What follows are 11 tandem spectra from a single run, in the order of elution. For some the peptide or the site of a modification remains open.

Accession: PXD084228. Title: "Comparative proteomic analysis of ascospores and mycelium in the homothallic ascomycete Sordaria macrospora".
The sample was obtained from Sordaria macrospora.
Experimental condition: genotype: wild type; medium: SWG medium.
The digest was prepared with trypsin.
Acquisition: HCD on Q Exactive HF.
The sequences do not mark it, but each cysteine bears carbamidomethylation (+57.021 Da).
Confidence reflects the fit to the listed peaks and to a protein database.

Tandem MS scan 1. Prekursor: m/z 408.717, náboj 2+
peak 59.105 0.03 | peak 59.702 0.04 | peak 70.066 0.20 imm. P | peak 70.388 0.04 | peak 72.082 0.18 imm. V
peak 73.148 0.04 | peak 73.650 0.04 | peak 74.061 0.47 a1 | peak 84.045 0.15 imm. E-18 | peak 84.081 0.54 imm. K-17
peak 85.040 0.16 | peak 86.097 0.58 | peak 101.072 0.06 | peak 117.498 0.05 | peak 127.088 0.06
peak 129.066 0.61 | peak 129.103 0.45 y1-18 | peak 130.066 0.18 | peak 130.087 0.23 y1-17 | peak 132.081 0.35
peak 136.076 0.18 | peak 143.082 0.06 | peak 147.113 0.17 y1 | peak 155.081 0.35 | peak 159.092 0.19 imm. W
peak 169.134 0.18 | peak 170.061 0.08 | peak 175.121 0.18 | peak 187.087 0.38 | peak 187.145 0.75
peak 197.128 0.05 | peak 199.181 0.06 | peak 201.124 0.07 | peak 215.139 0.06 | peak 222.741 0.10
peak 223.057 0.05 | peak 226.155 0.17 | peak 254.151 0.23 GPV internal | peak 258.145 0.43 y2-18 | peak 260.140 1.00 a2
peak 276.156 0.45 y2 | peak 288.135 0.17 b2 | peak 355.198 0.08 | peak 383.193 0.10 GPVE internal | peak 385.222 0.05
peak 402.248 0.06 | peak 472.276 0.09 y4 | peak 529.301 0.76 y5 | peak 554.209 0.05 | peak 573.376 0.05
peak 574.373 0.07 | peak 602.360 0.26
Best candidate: TWGPVEK (prob. 60%)

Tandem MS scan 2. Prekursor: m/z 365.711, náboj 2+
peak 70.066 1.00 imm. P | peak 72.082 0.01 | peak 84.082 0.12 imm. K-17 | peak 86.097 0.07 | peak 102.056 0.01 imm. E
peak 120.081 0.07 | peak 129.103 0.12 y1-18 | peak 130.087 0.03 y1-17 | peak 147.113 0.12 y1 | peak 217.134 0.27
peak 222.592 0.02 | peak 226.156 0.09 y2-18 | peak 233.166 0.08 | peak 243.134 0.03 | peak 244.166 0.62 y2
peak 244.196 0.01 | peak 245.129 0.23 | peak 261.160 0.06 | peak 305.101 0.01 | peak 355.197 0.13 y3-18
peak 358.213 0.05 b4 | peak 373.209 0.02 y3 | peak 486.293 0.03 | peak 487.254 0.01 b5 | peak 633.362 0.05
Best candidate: GTKAEPK (prob. 60%)

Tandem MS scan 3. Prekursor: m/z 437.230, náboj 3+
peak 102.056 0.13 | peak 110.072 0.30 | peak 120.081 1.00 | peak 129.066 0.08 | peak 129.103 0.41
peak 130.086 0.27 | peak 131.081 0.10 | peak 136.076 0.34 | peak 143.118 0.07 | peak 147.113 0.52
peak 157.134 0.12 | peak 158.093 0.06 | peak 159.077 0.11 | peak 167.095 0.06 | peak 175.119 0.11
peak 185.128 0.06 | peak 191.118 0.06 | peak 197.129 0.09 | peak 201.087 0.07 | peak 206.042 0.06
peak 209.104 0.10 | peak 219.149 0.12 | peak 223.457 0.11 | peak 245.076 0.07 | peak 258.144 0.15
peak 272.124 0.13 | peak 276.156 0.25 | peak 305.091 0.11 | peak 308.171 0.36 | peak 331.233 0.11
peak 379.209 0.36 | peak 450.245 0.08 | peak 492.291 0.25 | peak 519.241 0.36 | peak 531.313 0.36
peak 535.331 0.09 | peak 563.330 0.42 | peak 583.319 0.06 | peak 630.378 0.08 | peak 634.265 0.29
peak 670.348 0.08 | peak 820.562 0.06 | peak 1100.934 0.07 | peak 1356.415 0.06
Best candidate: unassigned

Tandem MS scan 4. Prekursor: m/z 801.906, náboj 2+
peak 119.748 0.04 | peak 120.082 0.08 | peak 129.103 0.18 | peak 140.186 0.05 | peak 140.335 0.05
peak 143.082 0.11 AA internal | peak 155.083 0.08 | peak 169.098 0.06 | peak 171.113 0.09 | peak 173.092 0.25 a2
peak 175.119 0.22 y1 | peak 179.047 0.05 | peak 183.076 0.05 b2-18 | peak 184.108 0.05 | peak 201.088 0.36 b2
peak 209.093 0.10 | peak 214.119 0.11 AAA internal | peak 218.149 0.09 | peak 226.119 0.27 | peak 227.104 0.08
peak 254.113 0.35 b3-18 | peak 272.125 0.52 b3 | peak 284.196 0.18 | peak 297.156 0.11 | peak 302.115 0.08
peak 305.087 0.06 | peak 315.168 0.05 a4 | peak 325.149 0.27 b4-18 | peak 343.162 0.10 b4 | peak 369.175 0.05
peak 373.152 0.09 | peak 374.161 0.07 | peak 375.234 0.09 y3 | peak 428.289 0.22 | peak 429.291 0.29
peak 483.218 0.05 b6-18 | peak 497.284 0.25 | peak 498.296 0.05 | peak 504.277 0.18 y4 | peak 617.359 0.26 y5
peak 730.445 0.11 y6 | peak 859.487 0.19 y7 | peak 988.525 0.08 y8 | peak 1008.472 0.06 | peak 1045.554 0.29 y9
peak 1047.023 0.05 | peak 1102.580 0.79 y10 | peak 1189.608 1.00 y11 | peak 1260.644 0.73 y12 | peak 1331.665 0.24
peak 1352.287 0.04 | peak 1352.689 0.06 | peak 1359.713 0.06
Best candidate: EAAAASGGEEILETVR (prob. 99%)
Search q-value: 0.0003

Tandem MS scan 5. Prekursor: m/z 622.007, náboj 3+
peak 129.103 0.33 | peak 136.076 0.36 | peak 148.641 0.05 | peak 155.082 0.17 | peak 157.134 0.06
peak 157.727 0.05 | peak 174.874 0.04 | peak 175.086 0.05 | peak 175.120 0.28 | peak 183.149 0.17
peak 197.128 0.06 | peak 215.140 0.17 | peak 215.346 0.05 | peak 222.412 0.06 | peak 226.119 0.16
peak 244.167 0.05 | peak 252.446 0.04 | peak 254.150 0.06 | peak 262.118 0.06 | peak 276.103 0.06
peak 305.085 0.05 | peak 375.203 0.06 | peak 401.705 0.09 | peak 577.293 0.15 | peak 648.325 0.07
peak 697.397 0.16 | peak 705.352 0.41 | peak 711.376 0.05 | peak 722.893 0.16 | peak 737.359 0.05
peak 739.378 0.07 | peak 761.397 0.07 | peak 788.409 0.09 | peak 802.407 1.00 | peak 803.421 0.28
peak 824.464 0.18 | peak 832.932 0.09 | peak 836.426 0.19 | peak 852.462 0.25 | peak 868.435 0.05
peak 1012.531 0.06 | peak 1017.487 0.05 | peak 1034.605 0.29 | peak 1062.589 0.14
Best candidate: no reliable match

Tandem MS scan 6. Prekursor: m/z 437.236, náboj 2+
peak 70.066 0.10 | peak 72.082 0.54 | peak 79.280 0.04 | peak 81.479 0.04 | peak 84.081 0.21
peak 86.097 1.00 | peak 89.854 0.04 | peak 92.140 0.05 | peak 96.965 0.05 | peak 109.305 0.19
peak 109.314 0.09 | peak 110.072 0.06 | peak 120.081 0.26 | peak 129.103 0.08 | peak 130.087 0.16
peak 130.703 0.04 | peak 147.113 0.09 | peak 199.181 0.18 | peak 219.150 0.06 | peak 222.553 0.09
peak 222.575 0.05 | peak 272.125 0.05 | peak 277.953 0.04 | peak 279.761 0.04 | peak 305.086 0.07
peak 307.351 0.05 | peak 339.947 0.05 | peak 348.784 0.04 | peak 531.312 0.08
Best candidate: no peptide assigned

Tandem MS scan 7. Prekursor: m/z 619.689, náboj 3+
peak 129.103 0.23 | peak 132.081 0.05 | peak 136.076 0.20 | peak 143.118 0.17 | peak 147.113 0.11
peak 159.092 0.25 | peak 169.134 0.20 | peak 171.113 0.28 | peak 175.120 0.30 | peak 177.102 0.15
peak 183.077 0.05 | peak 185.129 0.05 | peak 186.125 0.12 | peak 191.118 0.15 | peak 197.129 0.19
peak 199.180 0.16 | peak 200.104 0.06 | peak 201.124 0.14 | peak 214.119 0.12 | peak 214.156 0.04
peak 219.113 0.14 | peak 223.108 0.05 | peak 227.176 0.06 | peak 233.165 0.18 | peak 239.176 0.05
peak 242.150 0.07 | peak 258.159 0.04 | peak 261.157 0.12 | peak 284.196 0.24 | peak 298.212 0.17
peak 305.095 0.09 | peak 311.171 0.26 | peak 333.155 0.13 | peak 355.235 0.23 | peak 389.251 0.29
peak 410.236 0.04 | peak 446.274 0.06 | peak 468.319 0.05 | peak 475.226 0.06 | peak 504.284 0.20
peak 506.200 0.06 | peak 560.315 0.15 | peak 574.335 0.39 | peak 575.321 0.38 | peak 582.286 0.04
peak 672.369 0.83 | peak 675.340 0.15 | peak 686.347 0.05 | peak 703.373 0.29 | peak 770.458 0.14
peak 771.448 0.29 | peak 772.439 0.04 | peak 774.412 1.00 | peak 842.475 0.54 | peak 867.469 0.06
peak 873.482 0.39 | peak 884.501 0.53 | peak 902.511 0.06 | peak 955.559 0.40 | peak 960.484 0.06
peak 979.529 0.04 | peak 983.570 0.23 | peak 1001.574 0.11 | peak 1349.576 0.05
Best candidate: none found

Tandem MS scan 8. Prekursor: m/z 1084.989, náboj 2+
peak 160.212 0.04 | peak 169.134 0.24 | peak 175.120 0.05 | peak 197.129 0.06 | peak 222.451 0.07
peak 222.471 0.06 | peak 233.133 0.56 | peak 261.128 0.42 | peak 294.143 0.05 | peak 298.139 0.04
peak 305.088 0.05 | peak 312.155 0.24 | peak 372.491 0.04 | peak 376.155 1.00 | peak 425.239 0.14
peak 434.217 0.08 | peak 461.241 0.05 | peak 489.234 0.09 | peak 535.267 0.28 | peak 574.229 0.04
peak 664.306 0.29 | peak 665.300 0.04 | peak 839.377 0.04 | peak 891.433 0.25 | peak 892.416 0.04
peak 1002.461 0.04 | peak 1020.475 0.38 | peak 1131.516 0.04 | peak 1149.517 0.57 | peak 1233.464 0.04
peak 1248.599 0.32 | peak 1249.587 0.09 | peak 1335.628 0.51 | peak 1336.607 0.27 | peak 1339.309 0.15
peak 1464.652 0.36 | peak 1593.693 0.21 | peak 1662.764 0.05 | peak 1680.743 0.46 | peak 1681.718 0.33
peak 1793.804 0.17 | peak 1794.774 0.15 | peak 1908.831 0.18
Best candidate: unknown

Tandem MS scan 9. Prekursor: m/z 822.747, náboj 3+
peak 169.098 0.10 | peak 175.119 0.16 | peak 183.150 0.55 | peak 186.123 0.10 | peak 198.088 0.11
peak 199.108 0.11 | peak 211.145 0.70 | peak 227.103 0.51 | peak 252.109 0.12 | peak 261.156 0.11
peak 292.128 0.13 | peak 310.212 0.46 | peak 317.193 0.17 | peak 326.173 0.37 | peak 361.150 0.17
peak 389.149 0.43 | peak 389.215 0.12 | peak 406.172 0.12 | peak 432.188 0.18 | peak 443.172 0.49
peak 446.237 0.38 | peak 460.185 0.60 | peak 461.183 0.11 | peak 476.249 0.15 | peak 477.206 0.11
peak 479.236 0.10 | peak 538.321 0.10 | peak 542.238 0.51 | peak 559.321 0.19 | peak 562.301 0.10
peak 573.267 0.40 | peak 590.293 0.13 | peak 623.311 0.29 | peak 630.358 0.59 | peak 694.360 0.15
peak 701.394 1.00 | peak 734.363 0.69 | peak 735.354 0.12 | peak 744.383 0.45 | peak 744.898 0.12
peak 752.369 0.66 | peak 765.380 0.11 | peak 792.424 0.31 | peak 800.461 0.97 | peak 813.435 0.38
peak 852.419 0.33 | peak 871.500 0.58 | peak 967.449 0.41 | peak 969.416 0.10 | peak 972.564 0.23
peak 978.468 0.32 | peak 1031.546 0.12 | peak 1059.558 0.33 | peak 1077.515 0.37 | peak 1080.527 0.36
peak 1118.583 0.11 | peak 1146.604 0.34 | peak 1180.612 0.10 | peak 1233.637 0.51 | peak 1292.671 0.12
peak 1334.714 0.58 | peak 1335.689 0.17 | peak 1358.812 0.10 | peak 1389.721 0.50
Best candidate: no confident match

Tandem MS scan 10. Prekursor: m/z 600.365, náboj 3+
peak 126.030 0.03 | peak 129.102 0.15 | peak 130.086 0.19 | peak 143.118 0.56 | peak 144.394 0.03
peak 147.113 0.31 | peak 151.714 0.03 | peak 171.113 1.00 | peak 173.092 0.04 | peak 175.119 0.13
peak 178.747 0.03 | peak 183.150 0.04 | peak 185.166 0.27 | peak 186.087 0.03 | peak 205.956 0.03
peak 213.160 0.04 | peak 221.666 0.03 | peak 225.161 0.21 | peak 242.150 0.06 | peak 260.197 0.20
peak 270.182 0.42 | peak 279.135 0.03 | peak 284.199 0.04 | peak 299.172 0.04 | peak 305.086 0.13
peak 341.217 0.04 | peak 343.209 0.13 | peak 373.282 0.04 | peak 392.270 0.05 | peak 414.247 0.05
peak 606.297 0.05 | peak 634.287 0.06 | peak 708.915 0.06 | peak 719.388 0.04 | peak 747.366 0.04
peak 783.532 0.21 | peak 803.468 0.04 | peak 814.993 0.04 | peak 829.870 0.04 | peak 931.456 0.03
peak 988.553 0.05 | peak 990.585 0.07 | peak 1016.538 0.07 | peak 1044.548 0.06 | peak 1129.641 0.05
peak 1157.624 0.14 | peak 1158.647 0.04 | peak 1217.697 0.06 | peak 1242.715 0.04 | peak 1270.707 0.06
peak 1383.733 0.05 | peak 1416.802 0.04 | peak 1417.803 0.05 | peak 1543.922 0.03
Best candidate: unknown

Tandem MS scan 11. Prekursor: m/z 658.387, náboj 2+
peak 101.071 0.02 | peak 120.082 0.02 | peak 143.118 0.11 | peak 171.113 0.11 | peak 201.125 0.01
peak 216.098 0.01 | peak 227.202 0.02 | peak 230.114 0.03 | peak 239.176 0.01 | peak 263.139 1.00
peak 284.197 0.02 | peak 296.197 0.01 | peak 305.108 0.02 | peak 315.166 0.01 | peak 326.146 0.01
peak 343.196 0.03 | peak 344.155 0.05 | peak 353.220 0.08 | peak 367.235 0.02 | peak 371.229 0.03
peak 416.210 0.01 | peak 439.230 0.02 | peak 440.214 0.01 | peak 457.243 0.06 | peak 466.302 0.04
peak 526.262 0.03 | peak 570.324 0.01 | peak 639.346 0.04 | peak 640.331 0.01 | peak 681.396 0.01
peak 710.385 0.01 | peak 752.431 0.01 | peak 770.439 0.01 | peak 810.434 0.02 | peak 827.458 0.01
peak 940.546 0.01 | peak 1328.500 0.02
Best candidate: no peptide assigned